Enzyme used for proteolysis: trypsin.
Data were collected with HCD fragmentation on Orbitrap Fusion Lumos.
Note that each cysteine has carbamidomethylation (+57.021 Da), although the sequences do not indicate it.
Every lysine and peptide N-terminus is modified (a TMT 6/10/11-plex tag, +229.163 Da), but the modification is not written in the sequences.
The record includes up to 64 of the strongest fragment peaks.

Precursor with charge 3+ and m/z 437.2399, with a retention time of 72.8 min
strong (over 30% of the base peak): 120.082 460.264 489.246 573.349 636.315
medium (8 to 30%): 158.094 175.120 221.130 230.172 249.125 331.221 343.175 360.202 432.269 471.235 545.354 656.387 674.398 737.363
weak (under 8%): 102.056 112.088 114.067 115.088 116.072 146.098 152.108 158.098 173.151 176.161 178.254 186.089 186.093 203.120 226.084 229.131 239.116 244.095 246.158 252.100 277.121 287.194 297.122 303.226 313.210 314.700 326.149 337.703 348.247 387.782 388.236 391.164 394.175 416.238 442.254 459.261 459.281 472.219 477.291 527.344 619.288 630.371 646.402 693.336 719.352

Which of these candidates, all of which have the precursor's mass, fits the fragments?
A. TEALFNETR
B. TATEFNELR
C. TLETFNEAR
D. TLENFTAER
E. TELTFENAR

E, namely TELTFENAR. A count of matched b and y ions gives 3 for A, 2 for B, 8 for C, 4 for D and 10 for E.

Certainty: 0.99
Fragment ions:
175.120 → y1
246.158 → y2
360.202 → y3
489.246 → y4
636.315 → y5
737.363 → y6
331.221 → b1
460.264 → b2
573.349 → b3
674.398 → b4
158.094 → y1-NH3
229.131 → y2-NH3
343.175 → y3-NH3
471.235 → y4-H2O
472.219 → y4-NH3
619.288 → y5-NH3
719.352 → y6-H2O
442.254 → b2-H2O
656.387 → b4-H2O
303.226 → a1
432.269 → a2
545.354 → a3
646.402 → a4
186.089 → internal-NA
221.130 → internal-TF-CO
226.084 → internal-EN-H2O
244.095 → internal-EN
249.125 → internal-TF
277.121 → internal-FE
391.164 → internal-FEN
102.056 → immonium E
112.088 → immonium R-NH3
120.082 → immonium F
230.172 → tag ion